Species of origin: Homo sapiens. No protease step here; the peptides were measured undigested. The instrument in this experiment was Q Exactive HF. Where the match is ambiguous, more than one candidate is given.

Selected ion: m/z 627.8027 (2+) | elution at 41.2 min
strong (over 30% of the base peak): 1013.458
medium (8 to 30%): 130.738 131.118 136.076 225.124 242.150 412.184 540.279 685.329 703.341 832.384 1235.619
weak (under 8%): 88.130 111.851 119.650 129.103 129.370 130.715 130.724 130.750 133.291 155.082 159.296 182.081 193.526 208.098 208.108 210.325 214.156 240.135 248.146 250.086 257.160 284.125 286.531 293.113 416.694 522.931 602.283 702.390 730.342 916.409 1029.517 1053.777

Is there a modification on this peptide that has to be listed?
Nope.

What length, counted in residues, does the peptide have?
10 residues long.

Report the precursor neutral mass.
Result 1253.591 Da; calc: (m/z − 1.00728) × 2.

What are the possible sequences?
IQPGEQKYEY [near certain]

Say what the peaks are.
  1013.458 y8
  242.150 b2
  540.279 internal PGEQK
  225.124 b2-NH3
  136.076 Imm-Y
  703.341 internal PGEQKY
  412.184 internal QPGE
  293.113 y2-H2O
  182.081 y1
  916.409 y7
  602.283 y4
  284.125 internal PGE
  730.342 y5
  214.156 a2
  257.160 internal QK
  155.082 internal PG